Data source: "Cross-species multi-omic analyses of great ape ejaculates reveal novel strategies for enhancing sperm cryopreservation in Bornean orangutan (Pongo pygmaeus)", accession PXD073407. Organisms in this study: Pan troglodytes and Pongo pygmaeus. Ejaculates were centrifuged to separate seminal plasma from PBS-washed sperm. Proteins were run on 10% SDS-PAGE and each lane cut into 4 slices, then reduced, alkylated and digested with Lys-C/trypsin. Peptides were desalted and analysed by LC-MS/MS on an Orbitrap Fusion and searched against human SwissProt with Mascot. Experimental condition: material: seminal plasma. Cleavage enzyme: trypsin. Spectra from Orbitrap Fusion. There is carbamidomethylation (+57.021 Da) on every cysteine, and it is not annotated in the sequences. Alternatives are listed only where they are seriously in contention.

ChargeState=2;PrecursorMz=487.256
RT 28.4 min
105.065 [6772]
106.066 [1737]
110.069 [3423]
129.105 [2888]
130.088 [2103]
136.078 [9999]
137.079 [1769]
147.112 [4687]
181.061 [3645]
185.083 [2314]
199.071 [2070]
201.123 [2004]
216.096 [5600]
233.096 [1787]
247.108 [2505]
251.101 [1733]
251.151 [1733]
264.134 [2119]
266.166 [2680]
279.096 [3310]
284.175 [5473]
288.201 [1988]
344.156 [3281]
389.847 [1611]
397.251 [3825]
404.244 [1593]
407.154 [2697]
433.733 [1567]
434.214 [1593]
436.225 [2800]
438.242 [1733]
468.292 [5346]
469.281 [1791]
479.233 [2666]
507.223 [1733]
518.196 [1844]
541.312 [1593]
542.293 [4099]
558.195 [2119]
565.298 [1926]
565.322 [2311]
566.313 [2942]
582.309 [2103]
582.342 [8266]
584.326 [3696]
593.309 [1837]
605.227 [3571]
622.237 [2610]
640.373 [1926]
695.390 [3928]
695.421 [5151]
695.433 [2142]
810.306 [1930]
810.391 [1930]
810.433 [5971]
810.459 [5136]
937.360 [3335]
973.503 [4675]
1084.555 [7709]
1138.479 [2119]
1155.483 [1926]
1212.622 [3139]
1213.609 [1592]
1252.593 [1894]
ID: YDLNALHK (prob. 0.99)
Formula: C44H68N12O13
Calculated monoisotopic mass: 972.5029 Da
Explained intensity: 32%
Bonds covered: 7 of 7
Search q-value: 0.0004
Specificity: one end was not made by the enzyme
Annotation: 110.069 is imm. H | 130.088 is y(1)-NH3 | 136.078 is imm. Y | 137.079 is imm. Y isotope | 147.112 is y(1) | 251.101 is a(2) | 279.096 is b(2) | 284.175 is y(2) | 397.251 is y(3) | 468.292 is y(4) | 565.298 is y(5)-NH3 | 582.342 is y(5) | 695.421 is y(6) | 810.391 is b(7)-NH3 | 810.459 is y(7)